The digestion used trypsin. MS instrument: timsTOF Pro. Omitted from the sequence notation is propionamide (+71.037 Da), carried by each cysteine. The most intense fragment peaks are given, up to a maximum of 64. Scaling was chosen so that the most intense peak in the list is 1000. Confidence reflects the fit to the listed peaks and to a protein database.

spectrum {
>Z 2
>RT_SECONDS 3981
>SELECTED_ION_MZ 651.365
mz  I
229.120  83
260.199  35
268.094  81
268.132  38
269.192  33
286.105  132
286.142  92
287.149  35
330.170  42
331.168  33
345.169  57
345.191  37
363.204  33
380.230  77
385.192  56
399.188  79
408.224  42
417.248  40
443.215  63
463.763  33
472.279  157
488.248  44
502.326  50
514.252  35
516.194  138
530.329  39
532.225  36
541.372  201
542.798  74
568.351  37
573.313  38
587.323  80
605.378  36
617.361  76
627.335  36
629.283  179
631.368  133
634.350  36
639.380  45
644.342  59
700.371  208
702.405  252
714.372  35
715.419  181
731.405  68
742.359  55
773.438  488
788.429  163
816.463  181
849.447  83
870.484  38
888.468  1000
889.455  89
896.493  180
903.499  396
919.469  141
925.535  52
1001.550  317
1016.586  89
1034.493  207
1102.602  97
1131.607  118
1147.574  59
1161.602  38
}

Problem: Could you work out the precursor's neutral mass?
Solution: 1300.715 Da = 2 × (m/z − 1.00728).

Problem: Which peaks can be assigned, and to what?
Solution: 260.199 (y2 +LK); 541.372 (y5 +PIA); 715.419 (y6 +C); 816.463 (y7 +T); 903.499 (y8 +S); 1016.586 (y9 +L); 1131.607 (y10 +D); 286.142 (b3 +GLD); 268.132 (b3-H2O)

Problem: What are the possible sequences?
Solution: GLDLSTCPIALK (0.99)

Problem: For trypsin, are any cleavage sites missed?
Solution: It has none.

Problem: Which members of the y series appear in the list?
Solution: y2, y5, y6, y7, y8, y9 and y10.

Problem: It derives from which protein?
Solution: Telomerase protein component 1 (TEP1, Q99973), residues 165 to 176.